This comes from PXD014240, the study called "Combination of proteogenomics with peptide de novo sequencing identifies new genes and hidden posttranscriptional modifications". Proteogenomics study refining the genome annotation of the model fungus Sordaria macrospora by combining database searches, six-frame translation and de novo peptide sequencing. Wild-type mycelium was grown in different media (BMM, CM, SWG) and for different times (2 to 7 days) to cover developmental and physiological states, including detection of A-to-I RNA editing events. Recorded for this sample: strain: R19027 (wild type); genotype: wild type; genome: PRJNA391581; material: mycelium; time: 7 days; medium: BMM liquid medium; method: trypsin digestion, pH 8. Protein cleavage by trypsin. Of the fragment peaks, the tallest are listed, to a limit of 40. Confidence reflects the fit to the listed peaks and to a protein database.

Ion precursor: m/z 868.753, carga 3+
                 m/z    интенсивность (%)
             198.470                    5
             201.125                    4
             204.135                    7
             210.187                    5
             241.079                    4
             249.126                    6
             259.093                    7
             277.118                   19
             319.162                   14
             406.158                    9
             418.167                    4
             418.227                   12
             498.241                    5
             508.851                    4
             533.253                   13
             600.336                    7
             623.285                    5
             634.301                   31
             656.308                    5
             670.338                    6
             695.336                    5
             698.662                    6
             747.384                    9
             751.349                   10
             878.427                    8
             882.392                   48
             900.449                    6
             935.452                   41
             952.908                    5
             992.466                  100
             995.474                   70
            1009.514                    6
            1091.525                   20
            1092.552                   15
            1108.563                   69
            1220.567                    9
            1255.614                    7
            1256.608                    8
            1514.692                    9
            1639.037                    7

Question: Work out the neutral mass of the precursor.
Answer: A neutral mass of 2603.237 Da follows from (m/z − 1.00728) × 3.

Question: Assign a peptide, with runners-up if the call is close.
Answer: IWDHAGAMLLFEEVGGMITDVDGK
Assignment confidence: 99%

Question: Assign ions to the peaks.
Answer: 204.135 y2, 241.079 EE-H2O internal, 259.093 EE internal, 277.118 FE internal, 319.162 y3, 406.158 FEE internal, 418.227 y4, 498.241 b9²⁺, 533.253 y5, 623.285 b5, 634.301 y6, 747.384 y7, 751.349 b7, 878.427 y8, 882.392 b8, 935.452 y9, 992.466 y10, 995.474 b9, 1091.525 y11, 1108.563 b10, 1220.567 y12, 1255.614 b11, 1256.608 b11 M+1

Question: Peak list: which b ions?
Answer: b5, b7, b8, b9, b10 and b11.

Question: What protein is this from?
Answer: 3'(2'),5'-bisphosphate nucleotidase (SMACR_04112, A0A8S8ZIN2), residues 323 to 346.

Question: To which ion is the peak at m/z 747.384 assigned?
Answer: The ion at m/z 747.384 is y7, corresponding to the last 7 residues (ITDVDGK), charge 1+.